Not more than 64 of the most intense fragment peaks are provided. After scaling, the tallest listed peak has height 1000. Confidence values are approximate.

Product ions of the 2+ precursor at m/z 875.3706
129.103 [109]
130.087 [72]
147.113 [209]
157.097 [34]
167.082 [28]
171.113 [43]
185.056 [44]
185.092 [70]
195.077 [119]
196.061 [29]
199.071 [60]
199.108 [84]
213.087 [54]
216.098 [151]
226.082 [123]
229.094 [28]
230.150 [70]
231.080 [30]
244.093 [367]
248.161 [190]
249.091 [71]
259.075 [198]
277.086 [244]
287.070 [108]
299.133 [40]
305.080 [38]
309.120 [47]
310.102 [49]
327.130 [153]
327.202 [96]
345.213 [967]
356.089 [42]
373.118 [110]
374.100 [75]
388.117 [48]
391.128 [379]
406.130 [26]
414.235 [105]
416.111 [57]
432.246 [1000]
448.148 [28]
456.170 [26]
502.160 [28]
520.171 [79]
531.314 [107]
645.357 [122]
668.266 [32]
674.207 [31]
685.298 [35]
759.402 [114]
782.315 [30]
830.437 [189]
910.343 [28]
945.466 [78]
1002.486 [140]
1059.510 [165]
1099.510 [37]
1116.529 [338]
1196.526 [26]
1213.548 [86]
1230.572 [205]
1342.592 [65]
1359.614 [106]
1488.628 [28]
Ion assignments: y1-H2O+ at 129.103, y1-NH3+ at 130.087, y1+ at 147.113, int(SP-CO) at 157.097, int(SP-H2O) at 167.082, int(PT-CO) at 171.113, int(SP) at 185.092, int(PT) at 199.108, a2+ at 216.098, b2-H2O+ at 226.082, int(NN) at 229.094, y2-H2O+ at 230.150, b2+ at 244.093, y2+ at 248.161, int(EM[+15.9949]-CO) at 249.091, int(EM[+15.9949]-H2O) at 259.075, int(EM[+15.9949]) at 277.086, b3-CH4SO+ at 327.130, y3-H2O+ at 327.202, y3+ at 345.213, b3-H2O+ at 373.118, b3-NH3+ at 374.100, int(EM[+15.9949]E-H2O) at 388.117, b3+ at 391.128, int(EM[+15.9949]E) at 406.130, y4-H2O+ at 414.235, y4+ at 432.246, int(M[+15.9949]ENG) at 448.148, b4-CH4SO+ at 456.170, b4-H2O+ at 502.160, b4+ at 520.171, y5+ at 531.314, y6+ at 645.357, b6-NH3+ at 674.207, y7+ at 759.402, y8+ at 830.437, y9+ at 945.466, y10+ at 1002.486, y11+ at 1059.510, y12-NH3+ at 1099.510, y12+ at 1116.529, y13-NH3+ at 1213.548, y13+ at 1230.572, y14-NH3+ at 1342.592, y14+ at 1359.614, y15-H2O+ at 1488.628
Top candidate: NEM[+15.9949]ENGGGDANNVSPTK - very strong
Precursor mass error: -0.3 ppm | Matched intensity: 89% | Bonds covered: 15 of 16 | Measured neutral mass: 1748.727 Da

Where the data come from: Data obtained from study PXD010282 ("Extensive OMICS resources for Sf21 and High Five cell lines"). Species listed for the study: Spodoptera frugiperda and Trichoplusia ni. The sample: strain: Sf21; material: cells; extract: tryptic peptides, high pH reversed-phase prefractionated; method: MaxQuant Andromeda peak list, HCD FTMS. Proteins were cut into peptides with trypsin. Note that fragments of known charge are reported as if singly charged.